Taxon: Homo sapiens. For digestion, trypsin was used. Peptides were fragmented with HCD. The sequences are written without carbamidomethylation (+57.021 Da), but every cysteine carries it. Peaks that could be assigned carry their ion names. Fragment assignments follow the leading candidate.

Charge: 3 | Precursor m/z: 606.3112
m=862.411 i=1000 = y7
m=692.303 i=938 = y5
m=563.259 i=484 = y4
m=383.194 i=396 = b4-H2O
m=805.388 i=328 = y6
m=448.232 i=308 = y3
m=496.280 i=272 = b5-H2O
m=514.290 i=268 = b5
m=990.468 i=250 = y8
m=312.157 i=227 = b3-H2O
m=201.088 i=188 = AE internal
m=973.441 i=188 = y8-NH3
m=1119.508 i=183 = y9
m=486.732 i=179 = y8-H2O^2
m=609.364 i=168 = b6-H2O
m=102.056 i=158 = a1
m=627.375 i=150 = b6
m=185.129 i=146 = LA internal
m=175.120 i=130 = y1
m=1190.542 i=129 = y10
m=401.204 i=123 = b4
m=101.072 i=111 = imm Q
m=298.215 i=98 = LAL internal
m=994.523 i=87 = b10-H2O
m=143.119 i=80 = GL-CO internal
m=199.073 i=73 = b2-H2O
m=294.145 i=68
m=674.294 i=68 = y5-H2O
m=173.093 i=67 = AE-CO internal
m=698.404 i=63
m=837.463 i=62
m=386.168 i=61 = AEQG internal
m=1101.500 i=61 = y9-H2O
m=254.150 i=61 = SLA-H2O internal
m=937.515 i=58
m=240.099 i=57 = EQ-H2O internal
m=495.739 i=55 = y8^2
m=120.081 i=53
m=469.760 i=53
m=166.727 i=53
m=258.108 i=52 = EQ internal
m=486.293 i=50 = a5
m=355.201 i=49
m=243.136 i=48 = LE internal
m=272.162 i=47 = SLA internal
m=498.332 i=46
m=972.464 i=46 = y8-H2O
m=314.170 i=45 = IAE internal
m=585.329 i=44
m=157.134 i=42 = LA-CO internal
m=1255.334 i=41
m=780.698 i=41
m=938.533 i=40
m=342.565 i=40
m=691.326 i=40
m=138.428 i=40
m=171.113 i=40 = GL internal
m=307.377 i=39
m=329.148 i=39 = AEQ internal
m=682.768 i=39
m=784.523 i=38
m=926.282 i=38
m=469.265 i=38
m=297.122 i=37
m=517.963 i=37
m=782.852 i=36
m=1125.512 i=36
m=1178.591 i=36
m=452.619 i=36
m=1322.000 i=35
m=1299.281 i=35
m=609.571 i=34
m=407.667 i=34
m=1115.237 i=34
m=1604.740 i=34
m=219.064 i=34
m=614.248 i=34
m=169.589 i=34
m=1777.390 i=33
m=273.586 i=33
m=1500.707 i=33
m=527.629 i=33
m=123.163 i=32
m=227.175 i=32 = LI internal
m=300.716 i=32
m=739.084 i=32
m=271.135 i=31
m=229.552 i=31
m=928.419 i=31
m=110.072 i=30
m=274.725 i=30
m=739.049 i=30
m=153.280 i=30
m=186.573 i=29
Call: ESLALIAEQGLEN[+0.9840]SWR
Probability correct: 99%
Calculated mass: 1815.9003 Da
Precursor mass error: +6.3 ppm
Observed mass: 1815.912 Da
Order taken from the database: E1-A4, S14-W15